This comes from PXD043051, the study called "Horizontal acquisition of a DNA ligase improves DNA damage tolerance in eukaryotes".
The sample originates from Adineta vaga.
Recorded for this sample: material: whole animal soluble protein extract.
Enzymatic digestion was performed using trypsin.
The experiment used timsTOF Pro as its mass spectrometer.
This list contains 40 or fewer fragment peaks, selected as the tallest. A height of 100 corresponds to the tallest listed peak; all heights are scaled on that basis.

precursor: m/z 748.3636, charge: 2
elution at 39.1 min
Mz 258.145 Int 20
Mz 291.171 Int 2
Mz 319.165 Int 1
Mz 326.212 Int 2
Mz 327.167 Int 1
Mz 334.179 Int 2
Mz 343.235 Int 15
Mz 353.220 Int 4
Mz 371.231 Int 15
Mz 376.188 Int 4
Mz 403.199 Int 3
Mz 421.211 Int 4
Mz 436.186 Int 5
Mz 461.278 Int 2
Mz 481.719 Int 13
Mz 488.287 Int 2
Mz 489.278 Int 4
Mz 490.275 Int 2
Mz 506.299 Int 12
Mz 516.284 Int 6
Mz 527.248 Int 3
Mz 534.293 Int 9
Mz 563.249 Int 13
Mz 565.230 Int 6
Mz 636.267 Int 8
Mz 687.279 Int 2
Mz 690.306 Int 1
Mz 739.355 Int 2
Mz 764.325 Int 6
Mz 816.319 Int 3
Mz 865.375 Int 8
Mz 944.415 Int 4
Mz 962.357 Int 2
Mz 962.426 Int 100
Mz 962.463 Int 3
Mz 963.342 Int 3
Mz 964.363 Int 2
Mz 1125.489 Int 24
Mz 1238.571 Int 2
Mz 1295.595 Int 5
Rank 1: SLGLYPTQAEC[Carbamidomethyl]EK [about even]; or SLGIYPTQAEC[Carbamidomethyl]EK [about even]
These differ only by I and L, which have the same mass.
Neutral mass: 1494.713 Da
Assignments for the first candidate:
Mz 258.145 Int 20 "b3"
Mz 291.171 Int 2 "unassigned"
Mz 319.165 Int 1 "unassigned"
Mz 326.212 Int 2 "unassigned"
Mz 327.167 Int 1 "int. PTQ"
Mz 334.179 Int 2 "int. GLY"
Mz 343.235 Int 15 "a4"
Mz 353.220 Int 4 "b4-18"
Mz 371.231 Int 15 "b4"
Mz 376.188 Int 4 "unassigned"
Mz 403.199 Int 3 "unassigned"
Mz 421.211 Int 4 "unassigned"
Mz 436.186 Int 5 "y3"
Mz 461.278 Int 2 "unassigned"
Mz 481.719 Int 13 "y8^2"
Mz 488.287 Int 2 "unassigned"
Mz 489.278 Int 4 "unassigned"
Mz 490.275 Int 2 "unassigned"
Mz 506.299 Int 12 "a5"
Mz 516.284 Int 6 "b5-18"
Mz 527.248 Int 3 "int. PTQAE"
Mz 534.293 Int 9 "b5"
Mz 563.249 Int 13 "y9^2"
Mz 565.230 Int 6 "y4"
Mz 636.267 Int 8 "y5"
Mz 687.279 Int 2 "int. PTQAEC[Carbamidomethyl]"
Mz 690.306 Int 1 "unassigned"
Mz 739.355 Int 2 "precursor-18^2"
Mz 764.325 Int 6 "y6"
Mz 816.319 Int 3 "unassigned"
Mz 865.375 Int 8 "y7"
Mz 944.415 Int 4 "y8-18"
Mz 962.357 Int 2 "unassigned"
Mz 962.426 Int 100 "y8"
Mz 962.463 Int 3 "unassigned"
Mz 963.342 Int 3 "unassigned"
Mz 964.363 Int 2 "unassigned"
Mz 1125.489 Int 24 "y9"
Mz 1238.571 Int 2 "y10"
Mz 1295.595 Int 5 "y11"